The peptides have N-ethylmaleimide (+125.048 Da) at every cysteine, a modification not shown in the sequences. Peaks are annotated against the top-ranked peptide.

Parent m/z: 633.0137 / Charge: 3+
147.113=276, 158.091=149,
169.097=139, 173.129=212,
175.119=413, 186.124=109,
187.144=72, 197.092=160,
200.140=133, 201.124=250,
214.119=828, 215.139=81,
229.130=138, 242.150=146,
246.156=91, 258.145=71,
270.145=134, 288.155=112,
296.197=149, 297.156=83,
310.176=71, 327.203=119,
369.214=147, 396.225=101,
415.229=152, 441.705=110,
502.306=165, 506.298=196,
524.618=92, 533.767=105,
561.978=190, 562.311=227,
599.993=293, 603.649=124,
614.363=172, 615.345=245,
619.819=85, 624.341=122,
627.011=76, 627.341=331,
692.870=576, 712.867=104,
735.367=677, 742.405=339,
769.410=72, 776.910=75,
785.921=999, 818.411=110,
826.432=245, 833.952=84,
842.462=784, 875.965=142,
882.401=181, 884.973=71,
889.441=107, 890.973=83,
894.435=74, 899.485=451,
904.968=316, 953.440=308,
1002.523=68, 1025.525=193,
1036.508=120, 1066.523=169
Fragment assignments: 147.113 = y1; 506.298 = y4; 502.306 = y8²⁺; 624.341 = y10²⁺; 692.870 = y11²⁺; 742.405 = y12²⁺; 785.921 = y13²⁺; 842.462 = y14²⁺; 561.978 = y14³⁺; 899.485 = y15²⁺; 599.993 = y15³⁺; 214.119 = b2; 327.203 = b3; 894.435 = b8; 826.432 = b14²⁺; 875.965 = b15²⁺; 776.910 = y13-H2O²⁺; 833.952 = y14-NH3²⁺; 890.973 = y15-NH3²⁺; 197.092 = b2-NH3; 310.176 = b3-NH3; 396.225 = b4-H2O; 186.124 = a2; 627.011 = parent-H2O³⁺; 627.341 = parent-NH3³⁺; 173.129 = int(LS-CO); 201.124 = int(LS); 562.311 = y14³⁺+i
Proposed peptide: VNLSVHEDKNRVPYVK (very strong)
Formula: C84H137N25O25
Calculated mass: 1896.0217 Da
Precursor error: -1.3 ppm
Bond coverage: 10 of 15

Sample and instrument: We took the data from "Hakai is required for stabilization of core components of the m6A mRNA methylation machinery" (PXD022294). Organism of origin: Drosophila melanogaster. Conditions of this sample: strain: S2R+; material: cells; genotype: control knockdown (lacZ dsRNA). Enzyme used for proteolysis: trypsin. The instrument in this experiment was Q Exactive Plus; ions were fragmented by HCD.